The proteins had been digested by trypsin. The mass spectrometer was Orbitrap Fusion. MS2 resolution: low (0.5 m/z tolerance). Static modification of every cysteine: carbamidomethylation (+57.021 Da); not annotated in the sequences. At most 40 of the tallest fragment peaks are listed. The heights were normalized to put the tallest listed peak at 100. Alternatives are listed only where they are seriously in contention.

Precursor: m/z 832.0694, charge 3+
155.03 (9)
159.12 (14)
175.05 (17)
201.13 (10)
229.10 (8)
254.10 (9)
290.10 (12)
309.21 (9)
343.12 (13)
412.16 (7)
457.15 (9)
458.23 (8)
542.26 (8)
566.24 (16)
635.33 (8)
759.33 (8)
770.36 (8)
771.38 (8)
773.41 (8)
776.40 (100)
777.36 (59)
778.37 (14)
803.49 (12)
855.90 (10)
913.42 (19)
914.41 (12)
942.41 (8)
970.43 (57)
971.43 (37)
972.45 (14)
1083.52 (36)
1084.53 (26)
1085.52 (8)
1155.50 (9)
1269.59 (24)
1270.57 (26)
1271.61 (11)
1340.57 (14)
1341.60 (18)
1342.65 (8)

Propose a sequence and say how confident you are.
VGPMNNGDGLAQAWLGHPIFEDR [0.99]

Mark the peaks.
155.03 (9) ?
159.12 (14) imm(W)
175.05 (17) y1
201.13 (10) ?
229.10 (8) ?
254.10 (9) b3
290.10 (12) y2
309.21 (9) ?
343.12 (13) ?
412.16 (7) ?
457.15 (9) y7++
458.23 (8) ?
542.26 (8) y9++
566.24 (16) y4
635.33 (8) y10++
759.33 (8) y6-NH3
770.36 (8) y13++
771.38 (8) ?
773.41 (8) ?
776.40 (100) y6
777.36 (59) y6 13C
778.37 (14) ?
803.49 (12) ?
855.90 (10) y15++
913.42 (19) y7
914.41 (12) y7 13C
942.41 (8) ?
970.43 (57) y8
971.43 (37) y8 13C
972.45 (14) ?
1083.52 (36) y9
1084.53 (26) y9 13C
1085.52 (8) ?
1155.50 (9) ?
1269.59 (24) y10
1270.57 (26) ?
1271.61 (11) ?
1340.57 (14) y11
1341.60 (18) ?
1342.65 (8) ?

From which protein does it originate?
Photosystem II CP47 reaction center protein (psbB, Q10VU0), residues 327 to 349.

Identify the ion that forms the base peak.
m/z 776.40 corresponds to y6, i.e. the last 6 residues (PIFEDR), charge 1+.

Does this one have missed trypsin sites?
None present.

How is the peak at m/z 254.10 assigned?
The ion observed at m/z 254.10 is b3. It represents the first 3 residues (VGP), charge 1+.